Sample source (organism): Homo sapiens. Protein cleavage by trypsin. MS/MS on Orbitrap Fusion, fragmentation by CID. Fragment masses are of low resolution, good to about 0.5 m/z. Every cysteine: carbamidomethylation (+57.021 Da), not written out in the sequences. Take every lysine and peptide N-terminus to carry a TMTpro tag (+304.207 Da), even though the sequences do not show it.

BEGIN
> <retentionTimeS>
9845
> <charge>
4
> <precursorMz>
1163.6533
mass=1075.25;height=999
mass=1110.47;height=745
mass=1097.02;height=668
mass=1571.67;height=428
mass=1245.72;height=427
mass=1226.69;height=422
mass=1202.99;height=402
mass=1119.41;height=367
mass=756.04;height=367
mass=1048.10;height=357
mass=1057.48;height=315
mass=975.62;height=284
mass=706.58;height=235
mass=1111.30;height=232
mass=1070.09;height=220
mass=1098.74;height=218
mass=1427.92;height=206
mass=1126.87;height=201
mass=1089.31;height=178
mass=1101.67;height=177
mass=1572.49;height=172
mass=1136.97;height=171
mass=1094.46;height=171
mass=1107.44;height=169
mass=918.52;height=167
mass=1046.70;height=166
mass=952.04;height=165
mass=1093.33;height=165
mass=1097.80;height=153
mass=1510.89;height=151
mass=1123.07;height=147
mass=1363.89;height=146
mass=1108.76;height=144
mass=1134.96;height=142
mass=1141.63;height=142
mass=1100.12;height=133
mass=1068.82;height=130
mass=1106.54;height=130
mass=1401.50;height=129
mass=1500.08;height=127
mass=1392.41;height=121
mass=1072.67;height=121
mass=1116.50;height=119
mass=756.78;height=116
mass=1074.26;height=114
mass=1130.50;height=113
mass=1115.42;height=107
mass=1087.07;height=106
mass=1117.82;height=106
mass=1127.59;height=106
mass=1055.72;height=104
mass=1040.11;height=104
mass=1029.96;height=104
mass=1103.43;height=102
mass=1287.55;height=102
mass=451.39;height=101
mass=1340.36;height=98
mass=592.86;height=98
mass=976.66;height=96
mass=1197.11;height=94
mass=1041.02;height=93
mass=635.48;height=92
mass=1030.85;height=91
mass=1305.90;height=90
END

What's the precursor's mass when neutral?
Using (m/z − 1.00728) × 4, the mass is 4650.584 Da.

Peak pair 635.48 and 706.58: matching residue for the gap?
The observed gap, 71.10, agrees with the residue mass of alanine (A), 71.04.

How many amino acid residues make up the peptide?
It contains 34 residues.

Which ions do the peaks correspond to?
y_26++ at 1571.67, b_28+++ at 1245.72, b_27+++ at 1226.69, b_26+++ at 1202.99, b_16++ or y_28+++ at 1119.41, b_8++ at 756.04, y_26+++ at 1048.10, y_7 at 975.62, y_4 at 706.58, y_6 at 918.52, y_8 at 1046.70, b_8 at 1510.89, y_22++ or b_33+++ at 1401.50, b_14++ at 1040.11, y_20++ at 1287.55, y_1 at 451.39, b_5++ at 592.86, y_7 13C at 976.66, y_3 at 635.48, y_33+++ at 1305.90

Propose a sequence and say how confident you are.
KQGFDLNVPGGEIDASLKAPDVDVNIAGPDAALK
Certainty: almost certain
Other candidates: nothing close

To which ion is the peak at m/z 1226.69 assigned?
At m/z 1226.69 the ion is b_27+++, which denotes the first 27 residues (KQGFDLNVPGGEIDASLKAPDVDVNIA), charge 3+.

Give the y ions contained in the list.
y1, y3, y4, y6, y7, y8, y20, y26 and y33.

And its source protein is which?
Neuroblast differentiation-associated protein AHNAK (AHNAK, Q09666), residues 5039 to 5072.